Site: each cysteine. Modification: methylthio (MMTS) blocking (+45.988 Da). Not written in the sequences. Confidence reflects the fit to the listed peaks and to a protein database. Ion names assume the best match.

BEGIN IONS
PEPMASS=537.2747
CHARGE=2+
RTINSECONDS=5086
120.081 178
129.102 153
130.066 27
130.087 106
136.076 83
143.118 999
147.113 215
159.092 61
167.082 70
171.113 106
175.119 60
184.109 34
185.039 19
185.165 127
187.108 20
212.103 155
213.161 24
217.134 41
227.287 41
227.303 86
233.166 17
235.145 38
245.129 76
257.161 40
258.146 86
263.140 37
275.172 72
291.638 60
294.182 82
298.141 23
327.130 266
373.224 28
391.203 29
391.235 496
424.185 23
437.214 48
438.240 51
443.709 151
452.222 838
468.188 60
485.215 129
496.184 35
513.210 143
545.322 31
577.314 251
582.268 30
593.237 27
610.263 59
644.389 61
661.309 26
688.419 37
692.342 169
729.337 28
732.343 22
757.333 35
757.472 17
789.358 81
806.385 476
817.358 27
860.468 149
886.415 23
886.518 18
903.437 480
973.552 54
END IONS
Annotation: 147.113: y1 +K, 294.182: y2 +F, 391.235: y3 +P, 577.314: y4 +W, 692.342: y5 +D, 806.385: y6 +N, 903.437: y7 +P, 452.222: y7++, 171.113: b2 +GI, 129.102: y1-H2O, 130.087: y1-NH3, 373.224: y3-H2O, 789.358: y6-NH3, 886.415: y7-NH3, 443.709: y7-NH3++, 143.118: a2, 184.109: internal PN-CO, 212.103: internal PN, 217.134: internal PF-CO, 245.129: internal PF, 327.130: internal PND, 513.210: internal PNDW, 610.263: internal PNDWP, 757.333: internal PNDWPF, 120.081: imm. F, 159.092: imm. W
Interpretation: GIPNDWPFK 0.99
Modified residues: none
Molecular formula: C52H72N12O13
Monoisotopic mass: 1072.5342 Da
Precursor mass error: +0.6 ppm
Share of listed intensity explained: 76%
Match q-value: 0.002
Neutral mass: 1072.535 Da

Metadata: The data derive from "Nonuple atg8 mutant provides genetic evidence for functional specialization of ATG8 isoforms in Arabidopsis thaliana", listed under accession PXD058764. Taxonomy: Arabidopsis thaliana. Experimental condition: strain: Col-0; material: seedlings, 7-day-old; extract: streptavidin pull-down of biotinylated proteins, on-bead trypsin digest. The digesting enzyme was trypsin. Fragmentation was carried out by HCD, with Orbitrap Exploris 480 as the instrument.